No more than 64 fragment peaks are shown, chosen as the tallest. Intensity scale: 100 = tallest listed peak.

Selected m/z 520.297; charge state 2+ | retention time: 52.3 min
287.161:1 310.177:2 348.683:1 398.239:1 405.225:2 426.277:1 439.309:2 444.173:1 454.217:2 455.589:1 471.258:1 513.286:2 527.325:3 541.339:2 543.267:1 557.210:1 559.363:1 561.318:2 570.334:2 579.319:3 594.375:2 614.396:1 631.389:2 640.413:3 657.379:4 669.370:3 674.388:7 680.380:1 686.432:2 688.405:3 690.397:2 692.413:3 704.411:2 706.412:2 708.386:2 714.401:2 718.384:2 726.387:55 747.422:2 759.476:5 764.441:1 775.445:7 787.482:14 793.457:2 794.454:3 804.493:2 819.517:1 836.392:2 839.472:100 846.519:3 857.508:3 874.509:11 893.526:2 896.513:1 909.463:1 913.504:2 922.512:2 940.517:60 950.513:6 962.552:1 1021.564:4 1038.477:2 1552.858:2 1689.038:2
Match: VTIGRLFSF (confidence 0.99)
Mods: none
Molecular formula: C50H78N12O12
Calculated mass: 1038.5862 Da
Explained intensity: 71%
Protein match: Importin-4 (IPO4, Q8TEX9)
Protein positions: 999-1007
Taxon: Homo sapiens
Marked peaks:
527.325  b5
640.413  b6
669.370  y5
708.386  y6-H2O
726.387  y6
759.476  a7
787.482  b7
839.472  y7
846.519  a8
874.509  b8
922.512  y8-H2O
940.517  y8

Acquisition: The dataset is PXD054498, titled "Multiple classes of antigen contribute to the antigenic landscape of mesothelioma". The sample was taken from Homo sapiens. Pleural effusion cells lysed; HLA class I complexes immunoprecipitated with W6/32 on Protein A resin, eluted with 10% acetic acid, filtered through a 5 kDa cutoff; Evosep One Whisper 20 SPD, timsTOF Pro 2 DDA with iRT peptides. Conditions of this sample: material: pleural effusion cells; clinical group: epithelioid malignant pleural mesothelioma; extract: HLA class I peptides (W6/32 immunoprecipitation). Protease: none. Acquired on Bruker Daltonics timsTOF series.